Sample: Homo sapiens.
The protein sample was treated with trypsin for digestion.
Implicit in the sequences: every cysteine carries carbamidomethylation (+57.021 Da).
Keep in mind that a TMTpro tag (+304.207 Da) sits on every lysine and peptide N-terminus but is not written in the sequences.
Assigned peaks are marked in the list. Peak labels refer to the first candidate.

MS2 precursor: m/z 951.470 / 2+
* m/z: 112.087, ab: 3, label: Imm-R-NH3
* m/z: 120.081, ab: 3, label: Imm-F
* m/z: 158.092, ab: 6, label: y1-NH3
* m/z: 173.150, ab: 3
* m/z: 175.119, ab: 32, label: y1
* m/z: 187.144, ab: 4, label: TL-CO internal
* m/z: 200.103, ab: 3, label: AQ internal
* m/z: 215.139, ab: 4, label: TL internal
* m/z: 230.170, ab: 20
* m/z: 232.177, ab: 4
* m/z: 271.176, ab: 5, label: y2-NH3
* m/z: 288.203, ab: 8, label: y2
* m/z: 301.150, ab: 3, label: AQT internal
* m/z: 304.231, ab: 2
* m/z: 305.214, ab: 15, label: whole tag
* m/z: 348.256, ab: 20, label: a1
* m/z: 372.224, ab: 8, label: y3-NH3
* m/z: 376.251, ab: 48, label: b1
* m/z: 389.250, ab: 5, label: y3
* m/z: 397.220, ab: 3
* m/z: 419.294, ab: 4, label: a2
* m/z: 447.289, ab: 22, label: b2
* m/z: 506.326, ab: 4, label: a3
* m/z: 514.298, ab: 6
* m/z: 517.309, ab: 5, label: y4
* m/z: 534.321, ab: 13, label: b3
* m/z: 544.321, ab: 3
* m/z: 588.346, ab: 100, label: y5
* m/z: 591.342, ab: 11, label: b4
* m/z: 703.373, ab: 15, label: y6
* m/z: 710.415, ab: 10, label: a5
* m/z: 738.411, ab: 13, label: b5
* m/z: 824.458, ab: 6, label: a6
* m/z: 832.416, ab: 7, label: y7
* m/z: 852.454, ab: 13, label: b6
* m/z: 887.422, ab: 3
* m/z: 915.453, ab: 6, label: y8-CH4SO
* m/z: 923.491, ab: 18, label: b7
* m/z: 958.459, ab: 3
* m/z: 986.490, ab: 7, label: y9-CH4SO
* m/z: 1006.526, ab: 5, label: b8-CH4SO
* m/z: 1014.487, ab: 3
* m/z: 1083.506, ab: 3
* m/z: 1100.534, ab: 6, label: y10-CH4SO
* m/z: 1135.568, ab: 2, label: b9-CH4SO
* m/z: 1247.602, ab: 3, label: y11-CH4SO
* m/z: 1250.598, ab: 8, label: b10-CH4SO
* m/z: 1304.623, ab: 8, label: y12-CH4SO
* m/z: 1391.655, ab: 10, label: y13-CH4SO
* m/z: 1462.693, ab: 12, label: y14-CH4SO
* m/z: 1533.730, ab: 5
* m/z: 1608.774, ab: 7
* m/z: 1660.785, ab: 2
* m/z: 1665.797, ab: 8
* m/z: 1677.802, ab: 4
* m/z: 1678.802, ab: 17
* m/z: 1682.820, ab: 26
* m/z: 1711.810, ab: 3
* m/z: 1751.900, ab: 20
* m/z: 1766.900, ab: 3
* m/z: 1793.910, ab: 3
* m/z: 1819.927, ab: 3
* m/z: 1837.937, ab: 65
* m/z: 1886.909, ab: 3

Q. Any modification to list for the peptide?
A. Affirmative: oxidation on M8.

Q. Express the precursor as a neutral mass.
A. It is 1900.925 Da, since (m/z − 1.00728) × 2 gives that value.

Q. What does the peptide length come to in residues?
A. Peptide length = 15 residues.

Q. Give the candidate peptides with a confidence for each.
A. AASGFNAM[Oxidation]EDAQTLR, 99%

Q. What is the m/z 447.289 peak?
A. mz=447.289; ion=b2; description=the first 2 residues (AA), charge 1+

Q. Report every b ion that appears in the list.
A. b1, b2, b3, b4, b5, b6 and b7.